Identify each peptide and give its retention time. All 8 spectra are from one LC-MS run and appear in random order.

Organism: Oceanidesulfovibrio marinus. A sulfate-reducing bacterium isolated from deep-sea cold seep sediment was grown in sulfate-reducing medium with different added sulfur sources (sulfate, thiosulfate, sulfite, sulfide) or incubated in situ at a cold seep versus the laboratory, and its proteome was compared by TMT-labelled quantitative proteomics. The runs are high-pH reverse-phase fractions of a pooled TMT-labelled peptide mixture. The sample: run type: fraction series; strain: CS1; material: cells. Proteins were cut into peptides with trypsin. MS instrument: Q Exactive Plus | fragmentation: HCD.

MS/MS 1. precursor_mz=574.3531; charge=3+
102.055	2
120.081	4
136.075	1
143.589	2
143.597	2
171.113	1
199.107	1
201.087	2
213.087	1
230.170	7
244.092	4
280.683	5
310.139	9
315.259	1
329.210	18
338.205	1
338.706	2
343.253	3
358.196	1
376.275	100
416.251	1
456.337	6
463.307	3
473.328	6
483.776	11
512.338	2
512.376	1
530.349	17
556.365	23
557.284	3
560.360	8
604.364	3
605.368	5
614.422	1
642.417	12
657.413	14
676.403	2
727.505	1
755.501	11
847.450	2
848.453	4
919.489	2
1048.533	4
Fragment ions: int PD 213.087 | cleaved tag 230.170 | y3++ 280.683 | int PPD 310.139 | a1 315.259 | y4++ 329.210 | b1 343.253 | y1 376.275 | b2 456.337 | y2 463.307 | y7++ 483.776 | y3 560.360 | a3 614.422 | b3 642.417 | y4 657.413 | a4 727.505 | b4 755.501
Top candidate: (tmt)-ILWLPPDPPSK(tmt)
Assignment confidence: 99%
Eluted at 54.1 min

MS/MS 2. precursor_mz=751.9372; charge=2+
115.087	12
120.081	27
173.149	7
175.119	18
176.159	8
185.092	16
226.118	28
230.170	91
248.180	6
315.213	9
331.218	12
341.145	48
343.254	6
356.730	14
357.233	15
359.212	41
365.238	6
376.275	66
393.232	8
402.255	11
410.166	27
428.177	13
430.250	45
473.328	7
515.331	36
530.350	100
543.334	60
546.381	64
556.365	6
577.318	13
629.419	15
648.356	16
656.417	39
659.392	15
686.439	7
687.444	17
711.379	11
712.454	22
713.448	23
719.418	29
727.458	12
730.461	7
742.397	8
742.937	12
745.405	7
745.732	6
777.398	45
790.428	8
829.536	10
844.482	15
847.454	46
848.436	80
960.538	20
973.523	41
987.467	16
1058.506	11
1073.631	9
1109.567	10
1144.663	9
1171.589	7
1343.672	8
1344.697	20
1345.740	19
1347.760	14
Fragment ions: cleaved tag 230.170 | a1 331.218 | b1 359.212 | y1 376.275 | a2 402.255 | b2 430.250 | y3 530.350 | b3 543.334 | b4 656.417 | y4 659.392 | parent-H2O++ 742.937 | y5 790.428 | b6 844.482 | y6 847.454 | y7 960.538 | b7 973.523 | y8 1073.631 | y9 1144.663
Top candidate: (tmt)-EALLGMEPGK(tmt)
Assignment confidence: 99%
Eluted at 38.0 min

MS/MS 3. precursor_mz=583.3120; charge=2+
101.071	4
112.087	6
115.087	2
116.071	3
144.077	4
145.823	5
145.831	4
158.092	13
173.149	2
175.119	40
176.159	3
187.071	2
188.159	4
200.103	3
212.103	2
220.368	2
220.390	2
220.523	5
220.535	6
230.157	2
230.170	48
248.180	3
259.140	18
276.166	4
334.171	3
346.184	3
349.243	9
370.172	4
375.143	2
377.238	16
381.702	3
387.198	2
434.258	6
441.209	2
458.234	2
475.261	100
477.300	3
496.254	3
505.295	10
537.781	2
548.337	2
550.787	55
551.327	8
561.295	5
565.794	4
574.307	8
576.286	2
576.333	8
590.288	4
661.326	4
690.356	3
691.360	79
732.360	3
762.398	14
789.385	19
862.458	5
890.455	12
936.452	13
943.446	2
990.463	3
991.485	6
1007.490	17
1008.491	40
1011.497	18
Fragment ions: immonium Q 101.071 | immonium R-NH3 112.087 | y1-NH3 158.092 | y1 175.119 | int AD 187.071 | int AQ 200.103 | cleaved tag 230.170 | y2-NH3 259.140 | y2 276.166 | a1 349.243 | b1 377.238 | y3-NH3 387.198 | b2 434.258 | y4-NH3 458.234 | y4 475.261 | a3 477.300 | b3 505.295 | a4 548.337 | parent-H2O++ 574.307 | b4 576.333 | y5 590.288 | y6 661.326 | b5 691.360 | y7 732.360 | b6 762.398 | y8 789.385 | a7 862.458 | b7 890.455
Top candidate: (tmt)-FGAADAQTR
Assignment confidence: 99%
Eluted at 16.5 min

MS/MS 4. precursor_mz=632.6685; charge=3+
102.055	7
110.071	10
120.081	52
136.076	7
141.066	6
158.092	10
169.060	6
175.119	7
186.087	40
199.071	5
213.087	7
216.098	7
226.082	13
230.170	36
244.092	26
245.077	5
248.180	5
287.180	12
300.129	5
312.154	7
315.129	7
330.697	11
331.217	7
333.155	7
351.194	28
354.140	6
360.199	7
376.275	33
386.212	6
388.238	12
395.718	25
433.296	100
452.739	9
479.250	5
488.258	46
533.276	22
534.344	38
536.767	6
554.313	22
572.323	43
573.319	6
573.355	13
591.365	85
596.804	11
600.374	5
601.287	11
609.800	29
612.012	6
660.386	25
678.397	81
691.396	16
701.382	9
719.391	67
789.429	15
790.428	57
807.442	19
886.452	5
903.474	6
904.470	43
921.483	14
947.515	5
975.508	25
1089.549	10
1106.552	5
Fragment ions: immonium E 102.055 | immonium F 120.081 | int AN-CO 158.092 | int AN 186.087 | int GTG 216.098 | int NE-H2O 226.082 | cleaved tag 230.170 | int NE 244.092 | y4-H2O++ 287.180 | int NAN 300.129 | int ANE 315.129 | y5-H2O++ 330.697 | b1 331.217 | int FAN 333.155 | y1 376.275 | b2 388.238 | y2 433.296 | y3 534.344 | b4-H2O 554.313 | b4 572.323 | y4-H2O 573.355 | y4 591.365 | y5-H2O 660.386 | y5 678.397 | a5 691.396 | b5-H2O 701.382 | b5 719.391 | y6-H2O 789.429 | b6 790.428 | y6 807.442 | b7-H2O 886.452 | y7-H2O 903.474 | b7 904.470 | y7 921.483 | a8 947.515 | b8 975.508 | b9 1089.549 | y9 1106.552
Top candidate: (tmt)-TGPSFANANESGTGK(tmt)
Assignment confidence: 99%
Eluted at 22.3 min

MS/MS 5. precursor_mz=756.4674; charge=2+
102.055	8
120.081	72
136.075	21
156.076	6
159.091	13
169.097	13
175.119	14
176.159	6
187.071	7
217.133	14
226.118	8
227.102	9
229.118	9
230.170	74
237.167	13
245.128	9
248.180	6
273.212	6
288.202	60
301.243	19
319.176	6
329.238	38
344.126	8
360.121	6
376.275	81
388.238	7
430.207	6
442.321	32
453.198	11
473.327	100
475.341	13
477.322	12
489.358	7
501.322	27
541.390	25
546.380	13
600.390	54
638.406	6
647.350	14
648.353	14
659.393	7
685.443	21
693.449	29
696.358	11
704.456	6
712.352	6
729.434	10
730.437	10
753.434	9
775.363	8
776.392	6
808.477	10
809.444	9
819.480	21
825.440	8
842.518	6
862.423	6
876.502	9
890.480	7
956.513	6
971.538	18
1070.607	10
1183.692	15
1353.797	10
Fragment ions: immonium F 120.081 | immonium Y 136.075 | cleaved tag 230.170 | a1 301.243 | b1 329.238 | y1 376.275 | b2 442.321 | y2 489.358 | b3 541.390 | y3 546.380 | y4 693.449 | b4 704.456 | y5 808.477 | b5 819.480 | y6 971.538 | y7 1070.607 | y8 1183.692
Top candidate: (tmt)-VLVYDFGIK(tmt)
Assignment confidence: 99%
Eluted at 52.4 min

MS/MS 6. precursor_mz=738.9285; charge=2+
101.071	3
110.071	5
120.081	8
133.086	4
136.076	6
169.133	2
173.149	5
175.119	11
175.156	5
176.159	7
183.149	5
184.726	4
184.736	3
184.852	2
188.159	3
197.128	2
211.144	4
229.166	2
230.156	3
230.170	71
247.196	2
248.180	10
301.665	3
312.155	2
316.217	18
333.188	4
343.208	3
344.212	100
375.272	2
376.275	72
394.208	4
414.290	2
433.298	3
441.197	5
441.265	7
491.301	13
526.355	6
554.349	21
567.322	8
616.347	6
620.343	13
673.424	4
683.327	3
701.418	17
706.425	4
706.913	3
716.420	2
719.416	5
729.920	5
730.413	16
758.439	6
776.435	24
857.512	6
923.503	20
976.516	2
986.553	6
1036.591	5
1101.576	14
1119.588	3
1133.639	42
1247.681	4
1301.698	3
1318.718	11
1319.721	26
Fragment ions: immonium F 120.081 | int PL-CO 183.149 | int PL 211.144 | cleaved tag 230.170 | a1 316.217 | b1 344.212 | y1 376.275 | b2 441.265 | y2 491.301 | a3 526.355 | b3 554.349 | y8++ 567.322 | y3 620.343 | a4 673.424 | b4 701.418 | y4 719.416 | parent-H2O++ 729.920 | parent-NH3++ 730.413 | b5 758.439 | y5 776.435 | b6 857.512 | y6 923.503 | b7 986.553 | y7 1036.591 | b8 1101.576 | y8 1133.639
Top candidate: (tmt)-NPLFGVEDK(tmt)
Assignment confidence: 99%
Eluted at 39.5 min

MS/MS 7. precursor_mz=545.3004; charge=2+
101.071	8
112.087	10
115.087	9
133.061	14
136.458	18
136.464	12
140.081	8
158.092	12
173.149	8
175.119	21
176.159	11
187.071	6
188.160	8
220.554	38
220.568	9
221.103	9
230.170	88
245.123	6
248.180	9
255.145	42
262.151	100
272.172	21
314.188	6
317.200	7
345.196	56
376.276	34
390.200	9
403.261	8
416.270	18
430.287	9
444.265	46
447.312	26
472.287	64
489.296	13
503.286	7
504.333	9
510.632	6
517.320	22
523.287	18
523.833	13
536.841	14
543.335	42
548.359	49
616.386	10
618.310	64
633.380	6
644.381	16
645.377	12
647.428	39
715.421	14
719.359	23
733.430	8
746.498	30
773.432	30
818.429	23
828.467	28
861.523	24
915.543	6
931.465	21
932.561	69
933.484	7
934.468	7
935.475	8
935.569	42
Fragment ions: immonium R-NH3 112.087 | y1-NH3 158.092 | y1 175.119 | cleaved tag 230.170 | y2-NH3 255.145 | y2 272.172 | b1 390.200 | y4 472.287 | b2 503.286 | b3 618.310 | b4 719.359 | b5 818.429
Top candidate: (tmt)-C(cam)LDTVPR
Assignment confidence: 99%
Eluted at 20.4 min

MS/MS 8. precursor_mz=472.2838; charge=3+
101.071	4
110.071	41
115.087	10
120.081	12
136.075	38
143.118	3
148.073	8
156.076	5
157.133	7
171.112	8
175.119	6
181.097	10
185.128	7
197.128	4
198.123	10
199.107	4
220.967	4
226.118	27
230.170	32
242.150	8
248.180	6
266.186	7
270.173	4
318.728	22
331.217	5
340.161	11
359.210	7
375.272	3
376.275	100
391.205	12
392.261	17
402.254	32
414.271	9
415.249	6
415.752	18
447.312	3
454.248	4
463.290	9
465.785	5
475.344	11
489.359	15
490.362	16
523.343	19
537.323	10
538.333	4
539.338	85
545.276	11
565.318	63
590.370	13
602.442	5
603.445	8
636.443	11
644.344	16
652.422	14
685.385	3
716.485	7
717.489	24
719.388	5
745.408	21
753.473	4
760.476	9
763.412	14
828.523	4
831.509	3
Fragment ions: immonium Y 136.075 | int PT-CO 171.112 | int PT-H2O 181.097 | int PT 199.107 | cleaved tag 230.170 | y2++ 270.173 | b1 331.217 | y1 376.275 | b2 402.254 | a3 537.323 | y2 539.338 | b3 565.318 | y3 652.422 | b5-H2O 745.408 | y4 753.473 | b5 763.412
Top candidate: (tmt)-TAYPTIYK(tmt)
Assignment confidence: 99%
Eluted at 32.7 min